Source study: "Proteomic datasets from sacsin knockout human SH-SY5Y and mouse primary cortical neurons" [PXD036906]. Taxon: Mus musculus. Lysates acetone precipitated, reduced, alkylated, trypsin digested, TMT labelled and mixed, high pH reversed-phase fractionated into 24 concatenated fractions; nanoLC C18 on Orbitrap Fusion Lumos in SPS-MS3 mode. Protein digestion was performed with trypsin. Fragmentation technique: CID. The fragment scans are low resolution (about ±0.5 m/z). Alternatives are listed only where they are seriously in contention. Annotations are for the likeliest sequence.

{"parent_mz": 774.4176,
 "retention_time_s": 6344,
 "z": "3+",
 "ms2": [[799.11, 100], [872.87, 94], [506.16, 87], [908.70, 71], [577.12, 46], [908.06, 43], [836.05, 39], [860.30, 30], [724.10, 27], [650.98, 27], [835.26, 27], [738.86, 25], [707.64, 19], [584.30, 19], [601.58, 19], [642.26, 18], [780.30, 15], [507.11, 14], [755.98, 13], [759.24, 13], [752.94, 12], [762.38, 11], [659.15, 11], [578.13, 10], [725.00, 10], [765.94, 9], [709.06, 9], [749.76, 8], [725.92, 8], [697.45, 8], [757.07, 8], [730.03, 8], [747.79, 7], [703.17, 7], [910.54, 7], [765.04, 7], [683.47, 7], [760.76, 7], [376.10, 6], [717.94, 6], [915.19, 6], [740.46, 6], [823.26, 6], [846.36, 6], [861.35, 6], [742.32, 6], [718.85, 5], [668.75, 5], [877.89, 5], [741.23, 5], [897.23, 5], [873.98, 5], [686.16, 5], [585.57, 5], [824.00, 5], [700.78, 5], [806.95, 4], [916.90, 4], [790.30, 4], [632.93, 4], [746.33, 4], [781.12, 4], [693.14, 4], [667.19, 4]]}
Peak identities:
506.16 y4
577.12 y5
724.10 y6
823.26 y7
584.30 b4
780.30 b6
749.76 b12^2
799.11 b13^2
872.87 b14^2
908.70 b15^2
762.38 b6-H2O or y13-H2O^2
507.11 y4 isotope
578.13 y5 isotope
725.00 y6 isotope
781.12 b6 isotope
Best match: (tmt)-LAAVPVPFSEEEVFAPFSR
How sure: very likely, 90%
Modifications: a TMT 6/10/11-plex tag on the N-terminus; Elemental formula: C107[13C]4H166N23[15N]O30; Mass error: +0.1 ppm; Intensity explained: 51%; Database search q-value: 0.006; Species: Mus musculus